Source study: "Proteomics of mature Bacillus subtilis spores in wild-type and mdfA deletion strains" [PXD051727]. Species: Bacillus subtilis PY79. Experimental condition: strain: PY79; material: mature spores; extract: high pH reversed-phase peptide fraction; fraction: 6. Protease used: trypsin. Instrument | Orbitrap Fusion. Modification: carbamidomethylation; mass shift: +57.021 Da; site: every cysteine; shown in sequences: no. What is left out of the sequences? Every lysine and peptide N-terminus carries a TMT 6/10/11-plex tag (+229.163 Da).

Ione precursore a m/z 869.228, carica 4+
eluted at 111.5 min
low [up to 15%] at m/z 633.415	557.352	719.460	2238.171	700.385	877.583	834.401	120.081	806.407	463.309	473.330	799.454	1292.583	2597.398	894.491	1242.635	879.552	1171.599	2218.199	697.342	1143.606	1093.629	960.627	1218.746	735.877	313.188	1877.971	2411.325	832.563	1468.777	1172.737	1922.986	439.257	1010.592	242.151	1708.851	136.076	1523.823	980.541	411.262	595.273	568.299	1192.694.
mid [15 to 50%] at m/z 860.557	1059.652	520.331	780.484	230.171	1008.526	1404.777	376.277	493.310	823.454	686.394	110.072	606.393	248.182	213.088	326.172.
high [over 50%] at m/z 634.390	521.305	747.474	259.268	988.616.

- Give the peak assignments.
  y1 +K = 376.277; y2 +S = 463.309; y3 +G = 520.331; y4 +I = 633.415; y5 +F = 780.484; y6 +V = 879.552; y7 +M = 1010.592; y11 = 1468.777; b3 +GPH = 521.305; b4 +I = 634.390; b5 +L = 747.474; b6 +L = 860.557; b7 +Q = 988.616; b8 +A = 1059.652; b9 +L = 1172.737; b18 = 2218.199; y8-CH4SO = 1093.629; y9-CH4SO = 1192.694; y11-CH4SO = 1404.777; y18-CH4SO = 2238.171; a3 = 493.310; a4 = 606.393; a6 = 832.563; a7 = 960.627; int. PD = 213.088; int. LQ = 242.151; int. LQA = 313.188; int. LPD = 326.172; int. LPDI = 439.257; int. PDIIE = 568.299; int. PDIIEE = 697.342; H immonium = 110.072; F immonium = 120.081; cleaved tag = 230.171

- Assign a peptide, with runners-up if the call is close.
  * GPHILLQALPDIIEEHPDVM[Oxidation]MVFIGSK, 95%

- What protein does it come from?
  Spore coat protein SA (cotSA, P46915), residues 205 to 231.

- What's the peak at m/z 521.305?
  The ion b3 accounts for m/z 521.305: the first 3 residues (GPH), charge 1+.